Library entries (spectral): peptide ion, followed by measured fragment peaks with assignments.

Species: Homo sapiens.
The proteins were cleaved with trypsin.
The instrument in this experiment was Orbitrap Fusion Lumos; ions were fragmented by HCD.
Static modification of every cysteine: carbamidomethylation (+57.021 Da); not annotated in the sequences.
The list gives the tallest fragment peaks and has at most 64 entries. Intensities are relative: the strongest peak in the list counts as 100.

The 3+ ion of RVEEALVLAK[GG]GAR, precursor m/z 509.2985
129.102	16	?
136.075	10	?
144.186	7	?
175.119	18	y1
178.205	46	?
178.225	90	?
182.406	9	?
185.165	23	int LV-CO
187.144	20	?
213.159	22	int LV
215.138	9	?
303.177	32	y3
322.189	11	?
353.321	9	?
355.648	8	?
365.223	11	y6^2
403.732	21	?
460.272	13	?
514.262	13	b4
545.313	34	y4
585.302	55	b5
616.352	93	y5
670.391	15	a6
693.372	28	?
698.382	100	b6
729.438	100	y6
770.478	11	?
781.441	11	?
797.454	71	b7
806.451	41	?
828.503	25	y7
897.408	10	?
910.526	13	b8
919.543	12	?
1040.030	9	?
1242.614	12	?
P(correct): 99%